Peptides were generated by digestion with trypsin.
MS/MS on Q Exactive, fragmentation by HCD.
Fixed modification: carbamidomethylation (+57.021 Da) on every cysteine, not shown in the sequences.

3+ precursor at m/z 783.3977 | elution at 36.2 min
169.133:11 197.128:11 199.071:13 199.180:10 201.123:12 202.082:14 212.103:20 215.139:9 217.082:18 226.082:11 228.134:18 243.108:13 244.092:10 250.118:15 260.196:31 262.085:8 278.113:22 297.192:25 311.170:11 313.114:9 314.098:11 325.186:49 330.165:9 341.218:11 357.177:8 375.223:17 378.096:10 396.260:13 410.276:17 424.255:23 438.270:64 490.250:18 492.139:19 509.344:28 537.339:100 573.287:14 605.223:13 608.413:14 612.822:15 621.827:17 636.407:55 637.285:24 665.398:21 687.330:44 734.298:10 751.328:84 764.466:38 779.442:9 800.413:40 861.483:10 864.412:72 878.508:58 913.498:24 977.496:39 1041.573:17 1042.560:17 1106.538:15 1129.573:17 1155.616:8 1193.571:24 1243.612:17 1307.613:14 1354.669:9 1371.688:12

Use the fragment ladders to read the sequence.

The precursor has m/z 783.3977 and charge 3+, which gives a neutral mass of 2347.171 Da.

The y series goes from the C-terminus, and its starting value is water plus a proton (19.018):
y2 260.196: +241.178 = tentatively K + L/I, order unknown
y3 375.223: +115.027 = D
y4 490.250: +115.027 = D
y5 637.285: +147.035 = M(+15.99)
y6 751.328: +114.043 = N
y7 864.412: +113.084 = L/I
y8 977.496: +113.084 = L/I
y9 1106.538: +129.042 = E
y10 1193.571: +87.033 = S
y11 1307.613: +114.042 = N
MH+ - last y ion: 1040.57 = unidentified residues

The b series is read from the N-terminus and starts from a proton (1.007):
b2 197.128: +196.121 = tentatively P + V, order unknown
b(n) 311.170: +114.042 = maybe N, or G + G
b(n) 424.255: +113.085 = L/I
b(n) 537.339: +113.084 = L/I
b(n) 636.407: +99.068 = V
b(n) 764.466: +128.059 = Q
b(n) 878.508: +114.042 = N
b(n) 1041.573: +163.065 = Y
b(n) 1155.616: +114.043 = N
b(n) 1371.688: +216.072 = tentatively D + T, or E + S, order unknown

Sequence with mass gaps: [gap 196.121][gap 114.042]LLVQNYNSELLNM[Oxidation]DD[gap 241.178]. I and L are not distinguished.

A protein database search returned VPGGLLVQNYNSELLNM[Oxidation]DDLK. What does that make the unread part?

196.121 = VP (calculated 196.121)
114.042 = GG (calculated 114.043)
241.178 = LK (calculated 241.179)
Its calculated mass is 2347.173 Da, and the precursor gives 2347.171.

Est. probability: 98%
Fragment ions: 260.196 -> y2; 375.223 -> y3; 490.250 -> y4; 637.285 -> y5; 751.328 -> y6; 864.412 -> y7; 977.496 -> y8; 1106.538 -> y9; 1193.571 -> y10; 1307.613 -> y11; 197.128 -> b2; 311.170 -> b4; 424.255 -> b5; 537.339 -> b6; 636.407 -> b7; 764.466 -> b8; 878.508 -> b9; 1041.573 -> b10; 1155.616 -> b11; 1371.688 -> b13; 573.287 -> y5-64; 687.330 -> y6-64; 734.298 -> y6-17; 800.413 -> y7-64; 913.498 -> y8-64; 1129.573 -> y10-64; 1243.612 -> y11-64; 861.483 -> b9-17; 1354.669 -> b13-17; 169.133 -> a2; 396.260 -> a5; 509.344 -> a6; 608.413 -> a7; 199.071 -> int. SE-18; 202.082 -> int. NS; 212.103 -> int. PGG; 217.082 -> int. SE; 228.134 -> int. VQ; 243.108 -> int. QN; 250.118 -> int. NY-28; 262.085 -> int. NM[Oxidation]; 278.113 -> int. NY; 325.186 -> int. PGGL; 330.165 -> int. SEL; 341.218 -> int. LVQ; 378.096 -> int. M[Oxidation]DD; 438.270 -> int. PGGLL; 492.139 -> int. NM[Oxidation]DD